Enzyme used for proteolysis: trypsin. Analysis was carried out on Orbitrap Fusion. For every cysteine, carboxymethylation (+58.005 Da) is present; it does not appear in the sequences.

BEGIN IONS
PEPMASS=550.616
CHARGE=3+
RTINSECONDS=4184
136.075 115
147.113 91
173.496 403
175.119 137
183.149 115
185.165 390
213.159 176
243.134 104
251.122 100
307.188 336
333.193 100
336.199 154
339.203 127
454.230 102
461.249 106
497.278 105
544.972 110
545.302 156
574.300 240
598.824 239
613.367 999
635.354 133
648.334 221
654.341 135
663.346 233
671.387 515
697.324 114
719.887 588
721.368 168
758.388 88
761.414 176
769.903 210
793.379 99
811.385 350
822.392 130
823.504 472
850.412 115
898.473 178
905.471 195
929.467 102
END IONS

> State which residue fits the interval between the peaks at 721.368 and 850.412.
Observed 129.044, residue mass 129.043, matched to glutamate (E).

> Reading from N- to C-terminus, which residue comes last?
Lysine, symbol K.

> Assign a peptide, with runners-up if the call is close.
KQGPYFEEPLQWK, confident, 99%

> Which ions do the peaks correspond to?
136.075  imm(Y)
147.113  y1
333.193  y2
336.199  y5^2+
461.249  y3
574.300  b5
671.387  y5
721.368  b6
850.412  b7
929.467  y7

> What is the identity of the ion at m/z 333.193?
The peak at m/z 333.193 belongs to y2, i.e. the last 2 residues (WK), charge 1+.

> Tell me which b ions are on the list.
b5, b6 and b7.

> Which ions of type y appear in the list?
y1, y2, y3, y5 and y7.

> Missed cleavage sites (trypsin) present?
1 missed, following K1.